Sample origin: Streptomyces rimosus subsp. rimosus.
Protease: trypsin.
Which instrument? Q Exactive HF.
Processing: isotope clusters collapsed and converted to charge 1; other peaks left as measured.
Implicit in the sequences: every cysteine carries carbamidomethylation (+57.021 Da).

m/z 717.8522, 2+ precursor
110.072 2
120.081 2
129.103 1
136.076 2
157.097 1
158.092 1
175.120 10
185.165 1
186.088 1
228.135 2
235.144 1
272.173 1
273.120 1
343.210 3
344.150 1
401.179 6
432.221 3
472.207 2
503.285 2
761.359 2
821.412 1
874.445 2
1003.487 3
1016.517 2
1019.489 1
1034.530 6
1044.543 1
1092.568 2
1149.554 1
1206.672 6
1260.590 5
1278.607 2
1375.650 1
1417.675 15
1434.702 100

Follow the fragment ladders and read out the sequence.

Taking the precursor at m/z 717.8522 with its charge of 2+, we get a neutral mass of 1433.690 Da.

y series (read from the C-terminus; start 19.018, water plus a proton):
y1 175.120: +156.102 = R
y ion 432.221: +257.101 = maybe A + W, or C(+57.02) + P, or E + Q; order not shown
y ion 821.412: +389.191 = a gap (residues unknown)
y ion 1034.530: +213.118 = maybe G + R, or N + V; order not shown
y ion 1149.554: +115.024 = D
y ion 1278.607: +129.053 = E
Delta mass, final y ion to intact peptide (MH+): 156.09 = R

b series from the N-terminal end, starting value H+ (1.007):
b ion 401.179: +400.172 = a gap (residues unknown)
b ion 761.359: +360.180 = a gap (residues unknown)
b ion 874.445: +113.086 = L/I
b ion 1003.487: +129.042 = E
b ion 1260.590: +257.103 = maybe A + W, or C(+57.02) + P, or E + Q; order not shown
From the final b ion to the whole peptide (MH+ minus water): 156.10 = R

From b 761.359, y 821.412 and the neutral mass: 147.07 = F

That gives RED[gap 213.118]FLE[gap 257.103]R; these steps do not settle the rest. Read L as L or I.

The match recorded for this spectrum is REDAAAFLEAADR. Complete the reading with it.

Gap 213.118 -> AAA (213.111)
Gap 257.103 -> AAD (257.101)
Peptide mass: 1433.690 Da (calculated).

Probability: 99%
Matched peaks: y1 175.120 | y4 432.221 | y7 821.412 | y10 1034.530 | y11 1149.554 | y12 1278.607 | b3 401.179 | b7 761.359 | b8 874.445 | b9 1003.487 | b12 1260.590 | y1-NH3 158.092 | y2-NH3 273.120 | y10-H2O 1016.517 | prec 1434.702 | immonium F 120.081